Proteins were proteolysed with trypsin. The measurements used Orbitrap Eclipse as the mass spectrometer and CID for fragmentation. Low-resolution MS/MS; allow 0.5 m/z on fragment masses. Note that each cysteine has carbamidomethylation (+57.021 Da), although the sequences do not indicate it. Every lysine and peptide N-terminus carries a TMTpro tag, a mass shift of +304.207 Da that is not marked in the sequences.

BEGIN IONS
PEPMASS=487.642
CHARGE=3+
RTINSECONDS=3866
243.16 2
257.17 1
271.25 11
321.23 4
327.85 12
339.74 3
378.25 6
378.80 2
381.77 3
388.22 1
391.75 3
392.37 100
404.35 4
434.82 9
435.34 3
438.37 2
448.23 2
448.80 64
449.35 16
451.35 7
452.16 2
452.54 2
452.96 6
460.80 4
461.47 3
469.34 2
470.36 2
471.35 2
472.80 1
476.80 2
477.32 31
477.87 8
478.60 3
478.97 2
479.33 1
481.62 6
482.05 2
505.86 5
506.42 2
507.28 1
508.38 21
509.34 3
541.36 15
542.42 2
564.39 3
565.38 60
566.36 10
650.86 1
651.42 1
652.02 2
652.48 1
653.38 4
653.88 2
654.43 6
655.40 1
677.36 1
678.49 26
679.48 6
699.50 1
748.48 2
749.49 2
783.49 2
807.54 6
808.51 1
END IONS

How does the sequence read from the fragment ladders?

The precursor at m/z 487.642 with charge 3+ has a neutral mass of 1459.904 Da.

From a start of water plus a proton (19.018), the y ions read from the C-terminal end:
y1 451.35: +432.33 = K(+304.21)
y2 508.38: +57.03 = G
y3 565.38: +57.00 = G
y4 678.49: +113.11 = L/I
y5 807.54: +129.05 = E
The last y ion falls 653.37 short of MH+, which corresponds to a gap that could be W + Y, after taking off the terminal +304.21

b series, reading in from the N-terminus, initial value a proton (1.007):
b2 541.36: +540.35 = a gap that could be H + V, after taking off the terminal +304.21
b3 654.43: +113.07 = L/I
b4 783.49: +129.06 = E

Together the steps give {540.35}LELGGK, with each open stretch written as its mass. Any L could be I.

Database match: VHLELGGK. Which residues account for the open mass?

540.35 = [TMTpro]-VH (calculated 540.334)
Peptide mass: 1459.901 Da (calculated).

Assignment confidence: confident
Fragment matches:
451.35,y1
508.38,y2
565.38,y3
678.49,y4
339.74,y4++
807.54,y5
460.80,y6++
541.36,b2
271.25,b2++
654.43,b3
327.85,b3++
783.49,b4
392.37,b4++
448.80,b5++
477.32,b6++
505.86,b7++
452.16,y1 iso1
509.34,y2 iso1
542.42,b2 iso1
566.36,y3 iso1
655.40,b3 iso1
679.48,y4 iso1
808.51,y5 iso1